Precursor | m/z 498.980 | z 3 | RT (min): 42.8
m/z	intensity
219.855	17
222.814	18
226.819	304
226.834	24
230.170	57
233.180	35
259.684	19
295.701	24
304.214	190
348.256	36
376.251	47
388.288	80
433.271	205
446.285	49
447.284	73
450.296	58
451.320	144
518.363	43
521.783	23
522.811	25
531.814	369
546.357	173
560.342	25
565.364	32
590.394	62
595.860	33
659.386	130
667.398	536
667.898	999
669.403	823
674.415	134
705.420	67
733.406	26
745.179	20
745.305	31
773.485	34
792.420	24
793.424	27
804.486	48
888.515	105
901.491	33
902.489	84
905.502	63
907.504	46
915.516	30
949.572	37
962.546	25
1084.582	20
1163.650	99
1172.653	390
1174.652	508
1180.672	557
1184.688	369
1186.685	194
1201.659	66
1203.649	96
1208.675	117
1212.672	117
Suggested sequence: (+304.21)-AGIQVDRK(+304.21) (very strong)
PTMs: a TMTpro tag on the N-terminus and a TMTpro tag on K8 | Chemical formula: C53[13C]14H117N15[15N]4O18 | Backbone bonds with an ion: 7 of 7 | Source protein: Large ribosomal subunit protein bL20 (rplT, Q6MMK3) | Protein positions: 86-93 | Observed mass: 1493.918 Da | Order not fixed by the main ion series: none
Peak annotations:
219.855	17	?
222.814	18	?
226.819	304	?
226.834	24	?
230.170	57	?
233.180	35	?
259.684	19	?
295.701	24	y2-NH3++
304.214	190	y2++
348.256	36	a1+
376.251	47	b1+
388.288	80	?
433.271	205	b2+
446.285	49	?
447.284	73	?
450.296	58	?
451.320	144	y1+
518.363	43	a3+
521.783	23	?
522.811	25	b7++
531.814	369	?
546.357	173	b3+
560.342	25	y7++
565.364	32	?
590.394	62	y2-NH3+
595.860	33	?
659.386	130	?
667.398	536	?
667.898	999	?
669.403	823	?
674.415	134	b4+
705.420	67	y3-NH3+
733.406	26	?
745.179	20	?
745.305	31	?
773.485	34	b5+
792.420	24	?
793.424	27	?
804.486	48	y4-NH3+
888.515	105	b6+
901.491	33	?
902.489	84	?
905.502	63	?
907.504	46	?
915.516	30	?
949.572	37	y5+
962.546	25	?
1084.582	20	?
1163.650	99	?
1172.653	390	?
1174.652	508	?
1180.672	557	?
1184.688	369	?
1186.685	194	?
1201.659	66	?
1203.649	96	?
1208.675	117	?
1212.672	117	?

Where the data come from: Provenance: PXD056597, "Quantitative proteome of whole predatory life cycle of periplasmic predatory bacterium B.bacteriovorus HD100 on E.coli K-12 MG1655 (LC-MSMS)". organism=Bdellovibrio bacteriovorus HD100. Sample details: strain: HD100 and K-12 MG1655; material: cell pellet; genotype: wild type; medium: Ca/HEPES buffer. Proteins were digested with trypsin. MS/MS acquired on Orbitrap Fusion Lumos.